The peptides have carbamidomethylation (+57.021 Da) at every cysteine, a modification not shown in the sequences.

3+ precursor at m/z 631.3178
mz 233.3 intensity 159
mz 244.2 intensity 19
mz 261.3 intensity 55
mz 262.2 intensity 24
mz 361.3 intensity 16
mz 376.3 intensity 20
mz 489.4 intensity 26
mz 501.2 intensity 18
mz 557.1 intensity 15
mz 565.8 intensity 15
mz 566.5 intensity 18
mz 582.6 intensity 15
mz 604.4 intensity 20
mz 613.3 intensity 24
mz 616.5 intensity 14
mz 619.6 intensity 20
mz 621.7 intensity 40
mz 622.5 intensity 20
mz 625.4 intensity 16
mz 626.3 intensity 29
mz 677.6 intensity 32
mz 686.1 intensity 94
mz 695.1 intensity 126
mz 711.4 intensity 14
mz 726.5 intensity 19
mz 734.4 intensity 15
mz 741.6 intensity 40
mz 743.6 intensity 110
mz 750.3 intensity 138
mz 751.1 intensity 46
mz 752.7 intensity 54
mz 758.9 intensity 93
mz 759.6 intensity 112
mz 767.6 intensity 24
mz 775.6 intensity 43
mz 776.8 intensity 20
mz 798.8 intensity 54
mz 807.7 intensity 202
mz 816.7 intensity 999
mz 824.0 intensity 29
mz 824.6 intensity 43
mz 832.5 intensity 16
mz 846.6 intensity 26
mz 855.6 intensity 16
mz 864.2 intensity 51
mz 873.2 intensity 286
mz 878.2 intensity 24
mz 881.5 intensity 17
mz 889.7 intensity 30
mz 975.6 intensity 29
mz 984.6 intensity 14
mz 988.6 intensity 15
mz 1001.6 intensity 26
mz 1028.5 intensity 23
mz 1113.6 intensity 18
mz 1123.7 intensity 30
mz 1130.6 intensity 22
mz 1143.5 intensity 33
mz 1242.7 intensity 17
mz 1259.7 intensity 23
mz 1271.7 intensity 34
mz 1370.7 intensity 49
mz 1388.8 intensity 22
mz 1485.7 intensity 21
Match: FLDQEEEQLRDKVDK
How sure: 99%
Also possible: none
Modified residues: none; Formula: C81H130N22O30; Calculated monoisotopic mass: 1890.9323 Da; Error: -0.4 ppm; Precursor neutral mass: 1890.932 Da; Residues whose order the peaks leave open: F1-L2, Q8-D11, K12-K15
Annotation:
ion	m/z
a2	233.3
b2	261.3
b3	376.3
y4	489.4
y11-H2O²⁺	686.1
y11²⁺	695.1
y6-NH3	743.6
y12-H2O²⁺ or y12-NH3²⁺	750.3
y12²⁺	758.9
y13-H2O²⁺ or b13-NH3²⁺	807.7
y13²⁺	816.7
y8	1001.6
y9	1130.6
y10	1259.7
b10-NH3	1271.7
y11-H2O	1370.7
y11	1388.8

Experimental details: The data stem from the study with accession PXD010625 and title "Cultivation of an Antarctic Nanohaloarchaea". Conditions of this sample: run type: fraction series; organism: Candidatus Nanohaloarchaeum antarcticus with Halorubrum lacusprofundi (enrichment co-culture); material: cells (whole cell protein extract); extract: SDS-PAGE gel slice, in-gel trypsin digest; fraction: gel slice 95-175 kDa. Peptides were produced with trypsin as the protease. The instrument was Orbitrap Fusion Lumos. MS2 resolution: low (0.5 m/z tolerance).